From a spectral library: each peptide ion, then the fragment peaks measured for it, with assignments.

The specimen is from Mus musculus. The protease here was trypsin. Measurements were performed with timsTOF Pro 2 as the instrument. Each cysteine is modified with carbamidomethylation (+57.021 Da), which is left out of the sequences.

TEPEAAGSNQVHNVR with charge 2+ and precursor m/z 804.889
97.644 -> 2,
102.100 -> 2,
116.342 -> 2,
120.441 -> 2,
133.393 -> 2,
185.382 -> 2,
190.424 -> 2,
202.140 -> 2,
202.462 -> 2,
213.092 -> 18,
233.393 -> 2,
240.089 -> 2,
267.530 -> 2,
270.495 -> 2,
273.392 -> 2,
293.255 -> 2,
338.140 -> 8,
352.165 -> 2,
370.183 -> 16,
426.205 -> 22,
528.228 -> 16 = b(5)+,
537.189 -> 33,
607.324 -> 20 = y(5)-NH3+,
624.357 -> 43 = y(5)+,
681.823 -> 23,
689.838 -> 47 = y(13)++,
689.855 -> 31,
690.342 -> 100,
691.656 -> 3,
756.499 -> 3,
953.474 -> 9 = y(8)+,
1010.518 -> 12 = y(9)+,
1011.529 -> 14 = y(9)+ isotope,
1057.509 -> 15,
1081.554 -> 18 = y(10)+,
1082.556 -> 27,
1084.472 -> 22 = b(11)+,
1152.584 -> 22 = y(11)+,
1176.728 -> 9,
1282.629 -> 23
Confidence: 99%

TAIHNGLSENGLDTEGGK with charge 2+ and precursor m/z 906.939
261.154 -> 30 = y(3)+,
403.162 -> 25,
423.240 -> 28,
456.149 -> 14,
480.202 -> 14,
491.243 -> 13 = y(5)+,
537.278 -> 36 = b(5)+,
571.320 -> 12,
672.262 -> 12,
690.273 -> 21,
706.404 -> 20,
743.855 -> 16,
744.354 -> 36,
764.351 -> 100 = y(15)++,
776.369 -> 15 = y(8)+,
784.305 -> 15,
786.314 -> 17,
820.894 -> 15 = y(16)++,
825.888 -> 13,
842.838 -> 14,
859.919 -> 16,
874.337 -> 12,
878.409 -> 16,
890.417 -> 25 = y(9)+,
894.385 -> 13,
897.421 -> 28,
897.938 -> 31 = p-H2O++,
898.435 -> 42 = p-H2O++ isotope,
898.932 -> 63 = p-H2O++ 2nd isotope,
899.417 -> 37,
922.430 -> 12,
923.457 -> 15 = b(9)+,
1106.491 -> 18 = y(11)+,
1108.520 -> 12,
1124.477 -> 16,
1236.540 -> 13,
1282.534 -> 15,
1323.647 -> 13,
1391.664 -> 29,
1487.702 -> 17
Confidence: 99%